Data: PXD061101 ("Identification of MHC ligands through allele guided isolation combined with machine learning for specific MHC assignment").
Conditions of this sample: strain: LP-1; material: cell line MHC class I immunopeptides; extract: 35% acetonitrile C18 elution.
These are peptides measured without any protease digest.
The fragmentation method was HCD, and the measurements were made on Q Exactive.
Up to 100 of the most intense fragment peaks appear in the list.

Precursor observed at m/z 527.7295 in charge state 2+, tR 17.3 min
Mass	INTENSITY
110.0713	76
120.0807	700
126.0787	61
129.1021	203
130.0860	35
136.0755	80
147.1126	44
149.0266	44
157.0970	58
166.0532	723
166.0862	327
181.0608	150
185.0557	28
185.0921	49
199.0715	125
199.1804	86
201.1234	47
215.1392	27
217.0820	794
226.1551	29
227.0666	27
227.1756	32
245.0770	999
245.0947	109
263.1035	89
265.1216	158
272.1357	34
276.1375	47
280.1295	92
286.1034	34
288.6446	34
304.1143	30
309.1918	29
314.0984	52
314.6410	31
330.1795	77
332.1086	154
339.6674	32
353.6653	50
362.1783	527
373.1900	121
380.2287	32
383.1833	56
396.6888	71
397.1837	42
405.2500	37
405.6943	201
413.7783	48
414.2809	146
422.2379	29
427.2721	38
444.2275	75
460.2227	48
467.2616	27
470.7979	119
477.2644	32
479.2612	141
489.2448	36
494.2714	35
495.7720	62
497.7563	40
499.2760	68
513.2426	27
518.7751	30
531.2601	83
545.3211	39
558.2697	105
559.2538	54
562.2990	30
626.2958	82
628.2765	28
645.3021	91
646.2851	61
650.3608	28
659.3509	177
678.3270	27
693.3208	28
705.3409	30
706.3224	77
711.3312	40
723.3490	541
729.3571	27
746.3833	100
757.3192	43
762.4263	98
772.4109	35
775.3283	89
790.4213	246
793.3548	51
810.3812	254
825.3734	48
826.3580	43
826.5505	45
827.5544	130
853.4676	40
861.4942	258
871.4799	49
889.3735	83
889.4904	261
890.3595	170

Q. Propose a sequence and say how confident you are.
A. DESPM(ox)KANF [99%]

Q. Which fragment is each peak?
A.
b2: 245.0770
a2: 217.0820
F immonium: 120.0807
y6: 723.3490
y6^2+: 362.1783
y1: 166.0862
y7: 810.3812
y7^2+: 405.6943
y6-CH4SO: 659.3509
b3: 332.1086
y4: 479.2612
internal PM(ox)K: 373.1900
internal PM(ox): 245.0947
internal PM(ox)KAN: 558.2697
y7-CH4SO: 746.3833
y2: 280.1295
b7: 775.3283
y2-NH3: 263.1035
b8: 889.3735
y5: 626.2958
y6-CH4SO^2+: 330.1795
y6-NH3: 706.3224
internal PM(ox)KA: 444.2275
y7-H2O^2+: 396.6888
internal SP-CO: 157.0970
b3-H2O: 314.0984
y7-NH3: 793.3548
y6-NH3^2+: 353.6653
internal SP: 185.0921
internal SPM(ox)K: 460.2227
b8-CH4SO: 825.3734
internal M(ox)K: 276.1375
b7-H2O: 757.3192
y7-NH3^2+: 397.1837
b7-CH4SO: 711.3312
a3: 304.1143
y5-CH4SO: 562.2990
b2-H2O: 227.0666

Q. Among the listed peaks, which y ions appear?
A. y1, y2, y4, y5, y6 and y7.

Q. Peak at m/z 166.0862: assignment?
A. Peak at m/z 166.0862, assigned y1: the last residue (F), charge 1+.

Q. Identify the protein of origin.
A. Protein transport protein Sec24A (SEC24A, O95486), residues 1057 to 1065.